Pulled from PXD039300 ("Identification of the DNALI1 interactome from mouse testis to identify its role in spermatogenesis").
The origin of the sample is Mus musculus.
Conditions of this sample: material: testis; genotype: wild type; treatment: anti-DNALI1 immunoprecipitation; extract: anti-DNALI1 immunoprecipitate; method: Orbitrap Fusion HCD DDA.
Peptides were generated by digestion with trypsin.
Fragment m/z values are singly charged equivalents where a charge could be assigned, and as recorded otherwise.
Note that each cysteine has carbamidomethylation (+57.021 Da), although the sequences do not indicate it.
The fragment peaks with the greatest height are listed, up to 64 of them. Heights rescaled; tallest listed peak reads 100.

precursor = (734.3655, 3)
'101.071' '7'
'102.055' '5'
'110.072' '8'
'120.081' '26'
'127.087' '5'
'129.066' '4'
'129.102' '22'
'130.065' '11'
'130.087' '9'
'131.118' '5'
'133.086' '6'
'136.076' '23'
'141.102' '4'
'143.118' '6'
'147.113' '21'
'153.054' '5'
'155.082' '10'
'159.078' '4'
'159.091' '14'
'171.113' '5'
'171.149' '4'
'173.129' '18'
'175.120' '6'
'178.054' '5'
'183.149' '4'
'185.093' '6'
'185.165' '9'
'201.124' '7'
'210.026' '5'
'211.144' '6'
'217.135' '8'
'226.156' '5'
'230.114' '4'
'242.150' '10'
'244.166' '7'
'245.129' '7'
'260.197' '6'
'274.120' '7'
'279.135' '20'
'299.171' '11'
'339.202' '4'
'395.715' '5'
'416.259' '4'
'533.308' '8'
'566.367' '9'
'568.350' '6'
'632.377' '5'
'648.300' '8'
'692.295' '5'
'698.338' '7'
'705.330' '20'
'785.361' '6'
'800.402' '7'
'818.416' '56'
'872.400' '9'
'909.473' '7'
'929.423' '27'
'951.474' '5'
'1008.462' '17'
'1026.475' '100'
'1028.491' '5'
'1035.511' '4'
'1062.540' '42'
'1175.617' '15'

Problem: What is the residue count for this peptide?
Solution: 21 amino acid residues.

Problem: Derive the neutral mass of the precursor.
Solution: In daltons, 2200.075, from (m/z − 1.00728) × 3.

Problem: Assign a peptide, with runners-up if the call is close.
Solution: [Acetyl]-GTNPVHGLPFLPGSSFTDSTK
P(correct): 99%
Next best: none

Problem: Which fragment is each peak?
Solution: imm. H at 110.072, imm. F at 120.081, int. PG-CO at 127.087, y1-H2O at 129.102, y1-NH3 at 130.087, int. GL-CO at 143.118, y1 at 147.113, int. PG at 155.082, int. GL at 171.113, int. LP-CO at 183.149, int. LP at 211.144, int. PF-CO at 217.135, int. PF at 245.129, y6 at 698.338, b7 at 705.330, y7 at 785.361, b8-H2O at 800.402, b8 at 818.416, y8 at 872.400, y9 at 929.423, y10-H2O at 1008.462, y10 at 1026.475, b10 at 1062.540, b11 at 1175.617

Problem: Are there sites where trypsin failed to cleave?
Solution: Missed cleavages: none.

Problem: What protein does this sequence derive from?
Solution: EF-hand domain-containing protein 1 (Efhc1, Q9D9T8), residues 2 to 22.